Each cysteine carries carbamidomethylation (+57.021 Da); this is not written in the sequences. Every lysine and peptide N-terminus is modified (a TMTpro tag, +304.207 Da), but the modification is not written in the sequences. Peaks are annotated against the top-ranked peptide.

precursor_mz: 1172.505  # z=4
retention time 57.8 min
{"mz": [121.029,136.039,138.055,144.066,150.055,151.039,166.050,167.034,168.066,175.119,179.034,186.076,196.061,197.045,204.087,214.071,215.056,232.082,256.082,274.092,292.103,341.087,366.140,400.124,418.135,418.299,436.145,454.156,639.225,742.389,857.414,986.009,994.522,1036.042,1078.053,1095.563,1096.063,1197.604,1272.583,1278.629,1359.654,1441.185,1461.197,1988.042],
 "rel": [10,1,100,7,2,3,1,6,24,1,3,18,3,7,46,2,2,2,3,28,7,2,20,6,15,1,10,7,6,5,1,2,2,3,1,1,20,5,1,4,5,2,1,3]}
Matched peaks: 175.12 (y1); 742.39 (y5); 857.41 (y6); 1272.58 (y10); 418.30 (b1); 138.06 (HexNAc fragment); 144.07 (HexNAc fragment); 168.07 (HexNAc-2H2O); 186.08 (HexNAc-H2O); 204.09 (HexNAc); 274.09 (NeuAc-H2O); 292.10 (NeuAc); 366.14 (HexHexNAc); 994.52 (Y0²⁺); 1096.06 (Y1²⁺); 1197.60 (Y2²⁺); 1278.63 (Y3²⁺); 1359.65 (Y4²⁺); 1988.04 (Y0)
Match: LAN[Glycan:HexNAc5Hex5NeuAc3]LTQGEDQYYLR
P(correct): 90%
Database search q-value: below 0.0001
From protein: Clusterin (CLU, P10909)
Residues: 372-385
Protein's organism: Homo sapiens
Observed mass: 4685.991 Da
Residues the ladder does not order: A2-L4, T5-E8, Q10-L13

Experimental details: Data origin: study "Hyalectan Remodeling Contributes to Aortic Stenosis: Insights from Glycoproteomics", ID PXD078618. Species: Homo sapiens. Guanidine HCl extracts of valve leaflets; reduction, alkylation, trypsin/LysC digestion, C18 cleanup, TMTpro 16plex labelling, HILIC-Z glycopeptide enrichment into 16 fractions; nanoLC C18 on Orbitrap Ascend with HCD-alt-EThcD. The sample: material: aortic valve leaflet; extract: guanidine HCl extract, glycopeptide enriched (HILIC-Z); multiplexed groups: control valve, noncalcified and calcified regions of diseased valve, pooled reference. The peptides result from digestion with trypsin. Run on Orbitrap Ascend, fragmented with HCD.